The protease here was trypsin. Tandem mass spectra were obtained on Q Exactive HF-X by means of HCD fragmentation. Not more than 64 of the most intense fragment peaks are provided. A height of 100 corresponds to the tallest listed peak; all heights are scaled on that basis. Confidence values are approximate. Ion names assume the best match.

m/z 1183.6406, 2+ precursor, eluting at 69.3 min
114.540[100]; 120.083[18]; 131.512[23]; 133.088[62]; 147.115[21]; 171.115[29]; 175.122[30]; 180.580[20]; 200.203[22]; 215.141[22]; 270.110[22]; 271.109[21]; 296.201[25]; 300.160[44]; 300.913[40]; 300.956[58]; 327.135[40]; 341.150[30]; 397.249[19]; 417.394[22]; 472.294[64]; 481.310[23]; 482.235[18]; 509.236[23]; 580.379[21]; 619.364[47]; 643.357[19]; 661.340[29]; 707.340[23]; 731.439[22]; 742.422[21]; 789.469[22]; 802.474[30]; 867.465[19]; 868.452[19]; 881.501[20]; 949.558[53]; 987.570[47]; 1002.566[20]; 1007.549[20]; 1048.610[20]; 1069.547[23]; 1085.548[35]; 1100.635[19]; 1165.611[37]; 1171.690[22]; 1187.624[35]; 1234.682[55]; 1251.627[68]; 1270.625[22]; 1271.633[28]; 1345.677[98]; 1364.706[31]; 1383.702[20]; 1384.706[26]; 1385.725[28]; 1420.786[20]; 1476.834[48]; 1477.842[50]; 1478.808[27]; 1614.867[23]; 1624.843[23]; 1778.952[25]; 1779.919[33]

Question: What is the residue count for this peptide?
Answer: Peptide length = 21 residues.

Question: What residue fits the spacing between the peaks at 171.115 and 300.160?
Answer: Taking the difference yields 129.045, in agreement with glutamate (E), residue mass 129.043.

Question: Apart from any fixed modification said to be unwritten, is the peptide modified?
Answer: Yes, list oxidation on M12.

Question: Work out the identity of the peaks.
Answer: 175.122 -> y_1+ +R, 472.294 -> y_4+ +PLS, 619.364 -> y_5+ +F, 789.469 -> y_7+ +GI, 1251.627 -> y_11+, 1364.706 -> y_12+ +I, 1624.843 -> y_14+ +FL, 171.115 -> b_2+ +GL, 300.160 -> b_3+ +E, 643.357 -> b_6+ +FPV, 742.422 -> b_7+ +V, 1002.566 -> b_9+ +FL, 1187.624 -> y_11-CH4SO+, 296.201 -> internal PVV, 120.083 -> imm F

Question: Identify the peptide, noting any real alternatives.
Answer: GLEFPVVFLIGM[+15.9949]EEGIFPLSR [very strong]

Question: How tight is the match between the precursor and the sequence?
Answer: The calculated m/z comes out at 1183.6269, for an error of +11.6 ppm.

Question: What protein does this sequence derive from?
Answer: ATP-dependent DNA helicase (pcrA, A0AB35FZY1, Leuconostoc gelidum), residues 570 to 590; number of other genes with the same peptide: 2.

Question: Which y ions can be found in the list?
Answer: y1, y4, y5, y7, y11, y12 and y14.

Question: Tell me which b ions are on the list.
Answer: b2, b3, b6, b7 and b9.